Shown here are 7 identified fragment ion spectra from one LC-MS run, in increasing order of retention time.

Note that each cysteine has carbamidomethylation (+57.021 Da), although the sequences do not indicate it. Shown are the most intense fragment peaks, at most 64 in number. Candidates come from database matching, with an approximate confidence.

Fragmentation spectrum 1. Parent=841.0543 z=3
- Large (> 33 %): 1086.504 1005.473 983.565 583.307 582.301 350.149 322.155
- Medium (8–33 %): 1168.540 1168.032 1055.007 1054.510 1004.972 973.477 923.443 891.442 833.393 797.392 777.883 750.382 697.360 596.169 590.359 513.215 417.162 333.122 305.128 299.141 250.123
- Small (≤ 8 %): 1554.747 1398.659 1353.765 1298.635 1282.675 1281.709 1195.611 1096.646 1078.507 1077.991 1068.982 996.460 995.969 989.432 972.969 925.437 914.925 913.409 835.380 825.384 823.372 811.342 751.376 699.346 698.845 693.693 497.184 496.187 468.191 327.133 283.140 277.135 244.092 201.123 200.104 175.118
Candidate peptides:
1) WYYYYQSANSSSM[Oxidation]NGLSSLRK (confidence 0.90)
Error: +1.2 ppm
Matched intensity: 53%
Bond coverage: 8 of 20
Fragment annotation: 590.36 is y5, 1195.61 is y11, 698.85 is y13^2+, 1554.75 is y15, 777.88 is y15^2+, 923.44 is y17^2+, 1004.97 is y18^2+, 1086.50 is y19^2+, 1168.03 is y20^2+, 350.15 is b2, 513.22 is b3, 833.39 is y16-NH3^2+, 891.44 is y17-CH4SO^2+, 914.93 is y17-NH3^2+, 972.97 is y18-CH4SO^2+, 995.97 is y18-H2O^2+, 996.46 is y18-NH3^2+, 1054.51 is y19-CH4SO^2+, 1077.99 is y19-NH3^2+, 322.16 is a2, 835.38 is precursor-NH3^3+, 699.35 is y13^2+ isotope, 973.48 is y18-CH4SO^2+ isotope, 1005.47 is y18^2+ isotope, 1055.01 is y19-CH4SO^2+ isotope, 1168.54 is y20^2+ isotope

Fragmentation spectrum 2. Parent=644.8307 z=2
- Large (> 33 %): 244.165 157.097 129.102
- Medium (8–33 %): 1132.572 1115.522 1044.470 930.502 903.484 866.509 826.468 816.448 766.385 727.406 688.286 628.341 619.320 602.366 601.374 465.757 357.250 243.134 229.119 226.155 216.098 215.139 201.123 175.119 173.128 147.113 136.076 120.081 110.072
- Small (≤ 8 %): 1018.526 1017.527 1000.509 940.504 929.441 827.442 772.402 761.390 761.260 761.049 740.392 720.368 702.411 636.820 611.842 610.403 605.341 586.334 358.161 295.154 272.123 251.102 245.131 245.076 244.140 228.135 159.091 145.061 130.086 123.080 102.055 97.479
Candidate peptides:
1) [Carbamyl]-IDNSNTPFLPK (confidence 0.99)
Error: +0.7 ppm
Matched intensity: 53%
Bond coverage: 9 of 10
Fragment annotation: 147.11 is y1, 244.17 is y2, 357.25 is y3, 601.37 is y5, 702.41 is y6, 816.45 is y7, 903.48 is y8, 1017.53 is y9, 1132.57 is y10, 157.10 is b1, 272.12 is b2, 688.29 is b6, 130.09 is y1-NH3, 226.16 is y2-H2O, 1000.51 is y9-NH3, 1115.52 is y10-NH3, 129.10 is a1, 216.10 is internal-NT, 120.08 is Imm-F, 1018.53 is y9 isotope

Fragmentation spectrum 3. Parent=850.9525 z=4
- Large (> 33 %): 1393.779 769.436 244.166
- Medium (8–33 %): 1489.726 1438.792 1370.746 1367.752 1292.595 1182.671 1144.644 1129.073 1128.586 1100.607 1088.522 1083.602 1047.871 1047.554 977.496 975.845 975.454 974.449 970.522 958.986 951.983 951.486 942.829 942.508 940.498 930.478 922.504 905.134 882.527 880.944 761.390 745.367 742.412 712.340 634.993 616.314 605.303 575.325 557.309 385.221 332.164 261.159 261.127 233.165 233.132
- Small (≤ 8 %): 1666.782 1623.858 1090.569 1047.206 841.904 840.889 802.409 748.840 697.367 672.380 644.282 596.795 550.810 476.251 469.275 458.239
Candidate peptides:
1) LFNTVIVNKDPELGVGTLPEHDSQDAGPIVPK at M+1 (confidence 0.90)
Matched intensity: 27%
Bond coverage: 10 of 31
Fragment annotation: 244.17 is y2, 1489.73 is y14, 745.37 is y14^2+, 880.94 is y17^2+, 930.48 is y18^2+, 958.99 is y19^2+, 1128.59 is y22^2+, 942.51 is y27^3+, 1047.21 is y30^3+, 261.16 is b2, 476.25 is b4, 575.33 is b5, 1144.64 is b10, 1370.75 is b12, 742.41 is b13^2+, 458.24 is b4-H2O, 557.31 is b5-H2O, 233.17 is a2

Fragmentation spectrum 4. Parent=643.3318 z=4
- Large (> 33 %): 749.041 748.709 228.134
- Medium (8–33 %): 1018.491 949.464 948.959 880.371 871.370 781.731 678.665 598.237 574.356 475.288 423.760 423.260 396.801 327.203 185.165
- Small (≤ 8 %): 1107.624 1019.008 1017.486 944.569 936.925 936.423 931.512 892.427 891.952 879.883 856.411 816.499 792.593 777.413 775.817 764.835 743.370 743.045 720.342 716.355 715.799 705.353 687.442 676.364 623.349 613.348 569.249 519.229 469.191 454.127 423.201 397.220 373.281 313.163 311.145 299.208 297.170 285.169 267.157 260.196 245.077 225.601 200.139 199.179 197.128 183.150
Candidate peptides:
1) GGLVPLHNACSYGHYEVTELLLK (confidence 0.99)
Error: -0.7 ppm
Matched intensity: 54%
Bond coverage: 11 of 22
Fragment annotation: 260.20 is y2, 373.28 is y3, 944.57 is y8, 1107.62 is y9, 856.41 is y14^2+, 891.95 is y15^2+, 948.96 is y16^2+, 1017.49 is y17^2+, 678.67 is y17^3+, 716.36 is y18^3+, 748.71 is y19^3+, 781.73 is y20^3+, 228.13 is b3, 327.20 is b4, 200.14 is a3, 299.21 is a4, 749.04 is y19^3+ isotope, 949.46 is y16^2+ isotope

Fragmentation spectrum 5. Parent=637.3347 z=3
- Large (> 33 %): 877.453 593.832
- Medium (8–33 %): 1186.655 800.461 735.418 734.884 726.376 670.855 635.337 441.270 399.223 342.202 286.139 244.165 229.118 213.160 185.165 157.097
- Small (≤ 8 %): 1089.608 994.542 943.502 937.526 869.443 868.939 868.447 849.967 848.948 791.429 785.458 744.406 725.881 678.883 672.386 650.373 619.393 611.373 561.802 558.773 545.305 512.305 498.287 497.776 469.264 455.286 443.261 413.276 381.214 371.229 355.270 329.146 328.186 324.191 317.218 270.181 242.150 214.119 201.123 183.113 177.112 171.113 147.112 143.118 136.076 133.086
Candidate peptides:
1) [Carbamyl]-IGDLQAFQGHGAGNLAGLK (confidence 0.99)
Error: +0.9 ppm
Matched intensity: 34%
Bond coverage: 12 of 18
Fragment annotation: 147.11 is y1, 317.22 is y3, 800.46 is y9, 937.53 is y10, 469.26 is y10^2+, 994.54 is y11, 497.78 is y11^2+, 561.80 is y12^2+, 635.34 is y13^2+, 670.86 is y14^2+, 734.88 is y15^2+, 791.43 is y16^2+, 848.95 is y17^2+, 877.45 is y18^2+, 157.10 is b1, 214.12 is b2, 329.15 is b3, 371.23 is y4-NH3, 328.19 is y7-NH3^2+, 726.38 is y15-NH3^2+, 868.45 is y18-H2O^2+, 868.94 is y18-NH3^2+, 242.15 is internal-LAG, 286.14 is internal-GDL, 869.44 is y18-NH3^2+ isotope

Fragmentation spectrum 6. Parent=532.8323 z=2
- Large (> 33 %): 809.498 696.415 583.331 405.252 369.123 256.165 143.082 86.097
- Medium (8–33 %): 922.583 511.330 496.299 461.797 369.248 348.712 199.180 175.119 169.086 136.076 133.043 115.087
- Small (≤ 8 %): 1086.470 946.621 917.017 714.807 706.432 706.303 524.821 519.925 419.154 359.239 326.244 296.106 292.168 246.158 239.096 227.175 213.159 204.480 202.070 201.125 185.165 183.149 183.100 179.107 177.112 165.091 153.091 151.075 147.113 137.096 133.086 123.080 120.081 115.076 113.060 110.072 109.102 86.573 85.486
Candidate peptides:
1) [Carbamyl]-VLLLSHLAR (confidence 0.99)
Error: -0.2 ppm
Matched intensity: 72%
Bond coverage: 8 of 8
Fragment annotation: 175.12 is y1, 246.16 is y2, 359.24 is y3, 496.30 is y4, 583.33 is y5, 292.17 is y5^2+, 696.42 is y6, 348.71 is y6^2+, 809.50 is y7, 405.25 is y7^2+, 922.58 is y8, 461.80 is y8^2+, 143.08 is b1, 256.17 is b2, 369.25 is b3, 706.43 is b6, 115.09 is a1, 199.18 is internal-LL-CO, 201.13 is internal-LS, 227.18 is internal-LL, 86.10 is Imm-L/I, 110.07 is Imm-H

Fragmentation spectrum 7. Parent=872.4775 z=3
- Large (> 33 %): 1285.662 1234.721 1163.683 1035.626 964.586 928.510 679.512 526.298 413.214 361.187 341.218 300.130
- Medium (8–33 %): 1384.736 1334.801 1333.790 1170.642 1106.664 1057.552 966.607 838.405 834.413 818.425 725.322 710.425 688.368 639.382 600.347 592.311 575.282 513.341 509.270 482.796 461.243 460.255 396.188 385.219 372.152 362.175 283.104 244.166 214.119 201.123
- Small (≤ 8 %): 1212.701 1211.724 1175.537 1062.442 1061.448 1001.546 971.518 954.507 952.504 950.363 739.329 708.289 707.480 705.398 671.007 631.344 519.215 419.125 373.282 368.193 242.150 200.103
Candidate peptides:
1) [Carbamyl]-QQIILANQDGGTVAGAAPTFFVILK (confidence 0.99)
Error: -0.5 ppm
Matched intensity: 52%
Bond coverage: 12 of 24
Fragment annotation: 373.28 is y3, 964.59 is y8, 482.80 is y8^2+, 1035.63 is y9, 1106.66 is y10, 1163.68 is y11, 1234.72 is y12, 1333.79 is y13, 300.13 is b2, 413.21 is b3, 526.30 is b4, 639.38 is b5, 710.43 is b6, 283.10 is b2-NH3, 396.19 is b3-NH3, 509.27 is b4-NH3, 385.22 is a3, 200.10 is internal-AGA, 201.12 is internal-TV, 242.15 is internal-QI, 592.31 is internal-PTFFV, 705.40 is internal-PTFFVI, 1334.80 is y13 isotope

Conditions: Taxonomy: Homo sapiens. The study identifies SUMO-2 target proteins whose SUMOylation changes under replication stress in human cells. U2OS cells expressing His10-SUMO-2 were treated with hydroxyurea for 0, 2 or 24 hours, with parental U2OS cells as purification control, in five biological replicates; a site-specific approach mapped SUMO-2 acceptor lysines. Proteins were subjected to digestion with trypsin. Acquired with HCD fragmentation.